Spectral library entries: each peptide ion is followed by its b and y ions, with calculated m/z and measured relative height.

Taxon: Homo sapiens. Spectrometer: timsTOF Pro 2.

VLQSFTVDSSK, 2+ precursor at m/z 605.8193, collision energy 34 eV
321.177, 629 y3+
341.218, 403 b3+
436.204, 543 y4+
535.272, 288 y5+
636.320, 408 y6+
783.388, 476 y7+
870.420, 999 y8+
998.479, 711 y9+
1111.563, 48 y10+

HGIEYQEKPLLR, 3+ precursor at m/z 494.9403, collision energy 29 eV
288.203, 135 y2+
308.172, 372 b3+
401.287, 121 y3+
437.214, 316 b4+
498.340, 999 y4+
523.803, 212 y8++
600.278, 304 b5+
626.435, 418 y5+
673.377, 176 y11++
728.336, 121 b6+
755.477, 525 y6+
857.379, 93 b7+
883.536, 114 y7+
985.474, 84 b8+
1046.599, 109 y8+
1175.642, 209 y9+

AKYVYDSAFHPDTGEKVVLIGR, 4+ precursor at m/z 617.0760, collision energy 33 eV
345.224, 292 y3+
363.203, 839 b3+
458.309, 85 y4+
462.271, 735 b4+
557.377, 980 y5+
656.445, 490 y6+
710.899, 999 y13++
784.540, 396 y7+
898.430, 217 b8+
920.981, 895 y17++
1002.513, 726 y18++
1045.499, 339 b9+
1283.732, 584 y12+

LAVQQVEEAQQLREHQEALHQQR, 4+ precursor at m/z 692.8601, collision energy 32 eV
303.178, 228 y2+
412.255, 339 b4+
431.236, 493 y3+
568.295, 579 y4+
638.313, 999 y10++
639.382, 247 b6+
681.379, 179 y5+
752.416, 641 y6+
836.935, 401 y13++
881.459, 204 y7+
900.964, 228 y14++
936.483, 339 y15++
1001.004, 302 y16++
1009.517, 222 y8+
1065.525, 487 y17++
1115.060, 204 y18++
1179.089, 321 y19++

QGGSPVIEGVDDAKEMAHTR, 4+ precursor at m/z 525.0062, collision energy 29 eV
276.167, 472 y2+
330.141, 502 b4+
413.226, 460 y3+
427.194, 466 b5+
436.724, 938 y7++
472.243, 515 y8++
484.263, 650 y4+
526.262, 938 b6+
529.756, 472 y9++
587.269, 852 y10++
615.303, 754 y5+
636.804, 435 y11++
639.346, 141 b7+
665.314, 993 y12++
729.836, 600 y13++
744.346, 999 y6+
786.378, 123 y14++
825.410, 496 b9+
835.912, 509 y15++
872.441, 527 y7+
943.478, 300 y8+
1058.505, 429 y9+
1173.532, 80 y10+

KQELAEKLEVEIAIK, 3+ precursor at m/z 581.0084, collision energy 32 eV
260.197, 512 y2+
331.234, 800 y3+
386.203, 307 b3+
444.318, 480 y4+
470.777, 551 b8++
499.287, 666 b4+
521.829, 487 y9++
535.298, 512 b9++
570.325, 340 b5+
573.361, 371 y5+
649.354, 999 b11++
672.429, 903 y6+
699.367, 410 b6+
705.896, 275 b12++
742.932, 743 y13++
801.472, 307 y7+
806.961, 346 y14++
827.462, 410 b7+
914.556, 468 y8+
1042.651, 154 y9+
1171.693, 230 y10+
1242.730, 224 y11+
1297.700, 314 b11+
1355.814, 64 y12+

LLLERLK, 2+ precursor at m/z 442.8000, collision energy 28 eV
227.175, 211 b2+
340.259, 321 b3+
416.298, 243 y3+
545.341, 481 y4+
658.425, 999 y5+
771.509, 289 y6+

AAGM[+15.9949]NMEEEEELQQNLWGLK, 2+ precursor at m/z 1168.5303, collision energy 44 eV
317.218, 842 y3+
461.181, 358 b5+
503.298, 999 y4+
592.222, 470 b6+
616.382, 462 y5+
721.264, 395 b7+
730.425, 268 y6+
850.307, 663 b8+
858.483, 358 y7+
979.350, 395 b9+
986.542, 492 y8+
1099.626, 246 y9+
1108.392, 291 b10+

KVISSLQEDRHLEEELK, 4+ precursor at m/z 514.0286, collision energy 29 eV
260.197, 567 y2+
341.255, 165 b3+
378.734, 28 b7++
389.239, 760 y3+
428.287, 159 b4+
449.237, 242 y7++
515.319, 999 b5+
518.282, 260 y4+
527.288, 313 y8++
584.801, 257 y9++
628.403, 371 b6+
647.325, 316 y5+
647.349, 236 b11++
649.323, 638 y10++
703.891, 169 b12++
713.352, 395 y11++
756.461, 187 b7+
760.409, 95 y6+
769.894, 31 y12++
813.410, 405 y13++
832.934, 398 b14++
856.926, 613 y14++
885.504, 337 b8+
897.455, 552 b15++
897.468, 224 y7+
913.468, 129 y15++
1000.531, 368 b9+
1053.569, 28 y8+
1168.596, 77 y9+
1297.638, 92 y10+

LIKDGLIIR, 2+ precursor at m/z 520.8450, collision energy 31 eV
288.203, 182 y2+
355.270, 188 b3+
401.287, 237 y3+
470.297, 280 b4+
514.371, 259 y4+
527.319, 65 b5+
571.393, 719 y5+
640.403, 207 b6+
686.420, 990 y6+
753.487, 179 b7+
814.515, 999 y7+
927.599, 407 y8+

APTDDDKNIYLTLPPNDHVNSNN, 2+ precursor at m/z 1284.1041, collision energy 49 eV
500.199, 999 b5+
684.306, 386 y6+
743.321, 456 b7+
970.448, 964 b9+
1010.429, 981 y9+
1107.481, 964 y10+
1434.697, 473 y13+
1460.727, 333 b13+

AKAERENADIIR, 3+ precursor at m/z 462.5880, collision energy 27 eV
288.203, 78 y2+
400.206, 71 b7++
401.287, 304 y3+
493.239, 142 b9++
493.773, 91 y8++
516.314, 104 y4+
549.781, 137 b10++
558.294, 129 y9++
587.351, 154 y5+
593.812, 999 y10++
657.860, 192 y11++
685.363, 91 b6+
701.394, 112 y6+
799.406, 66 b7+
830.437, 159 y7+
870.443, 58 b8+
985.470, 40 b9+
1098.554, 85 b10+
1115.580, 75 y9+